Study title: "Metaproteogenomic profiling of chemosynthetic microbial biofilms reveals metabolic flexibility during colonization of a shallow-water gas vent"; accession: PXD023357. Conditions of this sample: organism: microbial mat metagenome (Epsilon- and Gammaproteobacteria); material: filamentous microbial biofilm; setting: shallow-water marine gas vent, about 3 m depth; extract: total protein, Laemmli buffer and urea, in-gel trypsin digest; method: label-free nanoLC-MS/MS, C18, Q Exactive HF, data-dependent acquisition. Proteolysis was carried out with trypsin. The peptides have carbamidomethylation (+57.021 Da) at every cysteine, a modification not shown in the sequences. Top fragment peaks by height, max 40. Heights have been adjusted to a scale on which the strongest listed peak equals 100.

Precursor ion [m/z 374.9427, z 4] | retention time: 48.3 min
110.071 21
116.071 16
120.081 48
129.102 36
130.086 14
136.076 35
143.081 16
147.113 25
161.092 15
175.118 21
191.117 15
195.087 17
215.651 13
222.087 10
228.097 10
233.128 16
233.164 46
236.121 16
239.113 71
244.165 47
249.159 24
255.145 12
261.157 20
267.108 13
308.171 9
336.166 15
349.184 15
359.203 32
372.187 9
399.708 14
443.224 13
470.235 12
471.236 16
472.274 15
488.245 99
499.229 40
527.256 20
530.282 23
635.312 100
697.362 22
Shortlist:
- THPYISTGLHENK	99%
Modified residues: none | Chemical formula: C66H101N19O21 | Calculated mass: 1495.7419 Da | Precursor mass error: -0.2 ppm | Share of listed intensity explained: 40% | Measured neutral mass: 1495.742 Da | Order taken from the database: T1-H2, G8-L9, H10-E11
Interpreted peaks: y1 = 147.11 | y2 = 261.16 | y4 = 527.26 | y6 = 697.36 | y6^2 = 349.18 | y6^3 = 233.13 | y7^2 = 399.71 | y8^2 = 443.22 | b2 = 239.11 | b3 = 336.17 | b4 = 499.23 | y1-H2O = 129.10 | y1-NH3 = 130.09 | y3-H2O = 372.19 | a3 = 308.17 | a4 = 471.24 | immonium H = 110.07 | immonium Y = 136.08